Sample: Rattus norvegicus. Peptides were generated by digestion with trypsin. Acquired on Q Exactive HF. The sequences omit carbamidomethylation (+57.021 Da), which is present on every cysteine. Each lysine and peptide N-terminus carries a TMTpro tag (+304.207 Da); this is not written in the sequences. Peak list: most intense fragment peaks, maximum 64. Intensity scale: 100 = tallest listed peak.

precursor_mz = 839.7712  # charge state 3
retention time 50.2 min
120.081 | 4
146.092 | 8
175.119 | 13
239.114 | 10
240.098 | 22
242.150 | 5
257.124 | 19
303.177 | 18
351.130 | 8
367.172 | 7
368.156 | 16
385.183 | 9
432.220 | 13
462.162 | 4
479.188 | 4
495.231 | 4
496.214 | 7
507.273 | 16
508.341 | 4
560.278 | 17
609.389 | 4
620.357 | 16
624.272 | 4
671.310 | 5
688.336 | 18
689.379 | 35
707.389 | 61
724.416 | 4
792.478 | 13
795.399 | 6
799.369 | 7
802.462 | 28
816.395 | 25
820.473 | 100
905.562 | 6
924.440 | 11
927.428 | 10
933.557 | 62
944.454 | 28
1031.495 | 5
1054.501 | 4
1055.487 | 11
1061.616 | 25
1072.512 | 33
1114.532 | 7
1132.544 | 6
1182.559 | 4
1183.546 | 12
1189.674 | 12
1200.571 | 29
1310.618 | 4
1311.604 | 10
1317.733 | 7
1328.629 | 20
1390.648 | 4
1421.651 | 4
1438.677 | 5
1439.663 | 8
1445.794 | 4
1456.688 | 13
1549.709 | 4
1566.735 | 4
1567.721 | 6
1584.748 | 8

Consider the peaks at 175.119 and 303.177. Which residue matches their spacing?
Observed 128.058, residue mass 128.059, matched to glutamine (Q).

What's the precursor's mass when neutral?
2516.292 Da [(m/z − 1.00728) × 3].

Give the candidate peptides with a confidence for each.
1. SDLSLIQQQQQQQQQEQR - 0.99

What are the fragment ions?
175.119 (y1 +R), 303.177 (y2 +Q), 432.220 (y3 +E), 560.278 (y4 +Q), 688.336 (y5 +Q), 816.395 (y6 +Q), 944.454 (y7 +Q), 1072.512 (y8 +Q), 1200.571 (y9 +Q), 1328.629 (y10 +Q), 1456.688 (y11 +Q), 1584.748 (y12 +Q), 507.273 (b2 +SD), 620.357 (b3 +L), 707.389 (b4 +S), 820.473 (b5 +L), 933.557 (b6 +I), 1061.616 (b7 +Q), 1189.674 (b8 +Q), 1317.733 (b9 +Q), 1445.794 (b10 +Q), 671.310 (y5-NH3), 799.369 (y6-NH3), 927.428 (y7-NH3), 1054.501 (y8-H2O), 1055.487 (y8-NH3), 1182.559 (y9-H2O), 1183.546 (y9-NH3), 1310.618 (y10-H2O), 1311.604 (y10-NH3), 1438.677 (y11-H2O), 1439.663 (y11-NH3), 1566.735 (y12-H2O), 1567.721 (y12-NH3), 689.379 (b4-H2O), 802.462 (b5-H2O), 792.478 (a5), 905.562 (a6), 242.150 (int IQ), 257.124 (int QQ), 385.183 (int QQQ)
Probable co-eluting peptide: SCSGVEFSTSGSSNTDTGK [z=3] - 508.341 (y2), 609.389 (y3), 724.416 (y4), 795.399 (b5), 924.440 (b6)